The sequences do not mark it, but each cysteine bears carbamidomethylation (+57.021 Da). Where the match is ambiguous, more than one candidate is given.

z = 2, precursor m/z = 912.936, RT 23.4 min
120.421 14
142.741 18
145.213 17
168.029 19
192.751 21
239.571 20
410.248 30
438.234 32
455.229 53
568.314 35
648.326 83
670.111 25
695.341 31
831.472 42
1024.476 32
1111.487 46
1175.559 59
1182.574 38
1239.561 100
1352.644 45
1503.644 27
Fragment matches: y6 648.326, y10 1024.476, y11 +S 1111.487, y13 +GA 1239.561, y14 +I 1352.644, y13-CH4SO 1175.559, b6-H2O 455.229, b7-H2O 568.314
Best candidate: GTGSGLIGASGATM(+15.99)PTDTSK (prob. 0.90)
PTMs: oxidation on M14
Molecular formula: C73H125N21O31S
Intensity explained: 57%
Cleavages seen: 5 of 19
Organism: Homo sapiens
Observed mass: 1823.857 Da

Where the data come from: Organism: Homo sapiens. The sample: strain: RPMI8226; material: myeloma cell line immunoprecipitate; genotype: transfected with HA-EZH2 plasmid; treatment: anti-HA immunoprecipitation (bait HA-EZH2); extract: anti-HA immunoprecipitate, SDS-PAGE gel band, trypsin digest. Protease for the digest: trypsin. Peptides were fragmented with HCD and the spectra were recorded on LTQ Orbitrap.